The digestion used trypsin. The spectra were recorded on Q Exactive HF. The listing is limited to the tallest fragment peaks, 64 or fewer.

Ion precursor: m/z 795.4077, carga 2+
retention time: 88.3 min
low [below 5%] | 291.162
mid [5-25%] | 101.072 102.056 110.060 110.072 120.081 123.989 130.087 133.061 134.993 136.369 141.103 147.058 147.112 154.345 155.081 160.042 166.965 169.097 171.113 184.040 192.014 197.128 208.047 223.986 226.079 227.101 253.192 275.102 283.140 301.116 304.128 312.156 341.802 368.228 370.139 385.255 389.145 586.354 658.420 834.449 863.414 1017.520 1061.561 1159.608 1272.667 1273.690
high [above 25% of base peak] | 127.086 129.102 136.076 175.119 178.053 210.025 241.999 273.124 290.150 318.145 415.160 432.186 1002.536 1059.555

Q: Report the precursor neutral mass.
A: First m/z − 1.00728, then × 2: 1588.801 Da.

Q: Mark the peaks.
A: {"175.12": "y1 +R", "385.26": "y3 +PL", "834.45": "y7", "1002.54": "y9 +PA", "1059.56": "y10 +G", "1272.67": "y12 +NV", "155.08": "b1 +(+26.02)-Q", "318.15": "b2 +Y", "432.19": "b3 +N", "368.23": "y3-NH3", "301.12": "b2-NH3", "415.16": "b3-NH3", "127.09": "a1", "290.15": "a2", "141.10": "internal PA-CO", "169.10": "internal PA", "101.07": "Q immonium", "136.08": "Y immonium"}

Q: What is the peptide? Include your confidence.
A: (+26.02)-QYNVGPAASQYPLR
How sure: 85%
Close rivals: none in contention

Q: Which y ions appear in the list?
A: y1, y3, y7, y9, y10 and y12.

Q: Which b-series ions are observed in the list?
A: b1, b2 and b3.